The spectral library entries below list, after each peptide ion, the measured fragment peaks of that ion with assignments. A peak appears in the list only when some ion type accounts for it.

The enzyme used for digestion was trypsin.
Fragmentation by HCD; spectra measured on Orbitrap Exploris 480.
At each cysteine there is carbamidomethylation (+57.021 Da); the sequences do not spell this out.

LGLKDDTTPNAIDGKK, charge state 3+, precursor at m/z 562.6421
(129.102,56) y1-H2O+
(130.086,10) y1-NH3+
(143.118,5) a2+
(147.113,21) y1+
(171.113,8) b2+
(184.108,5) internal PN-CO
(186.123,7) internal GK
(212.103,23) internal PN
(283.140,14) internal PNA
(332.230,18) y3+
(363.195,7) b7-H2O++
(396.225,6) internal PNAI
(412.736,8) y8-H2O++
(413.228,17) y8-NH3++
(413.722,19) b8-H2O++
(421.740,100) y8++
(447.257,22) y4+
(511.251,10) internal PNAID
(560.341,23) y5+
(631.379,30) y6+
(642.348,10) b6+
(725.383,24) b7-H2O+
(728.393,7) y7-NH3+
(743.394,33) b7+
(745.420,37) y7+
(786.915,7) y15++
(825.447,15) y8-NH3+
(826.434,25) b8-H2O+
(842.473,80) y8+
(844.443,53) b8+
Certainty: 99%

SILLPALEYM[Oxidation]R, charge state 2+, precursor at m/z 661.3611
(102.055,7) imm(E)
(104.053,13) imm(M)
(136.075,8) imm(Y)
(169.097,8) internal PA
(173.128,40) a2+
(175.118,11) y1+
(183.149,7) internal LP-CO
(199.180,12) internal IL-CO
(201.123,87) b2+
(211.143,9) internal LP
(227.176,6) internal IL
(296.197,6) b3-H2O+
(314.207,88) b3+
(427.292,5) b4+
(448.220,26) y7++
(485.219,5) y3+
(614.262,5) y4+
(727.338,7) y5+
(798.382,6) y6+
(831.435,80) y7-CH4SO+
(895.433,100) y7+
(944.518,9) y8-CH4SO+
(1008.515,9) y8+
(1057.606,6) y9-CH4SO+
(1121.609,8) y9+
Certainty: 99%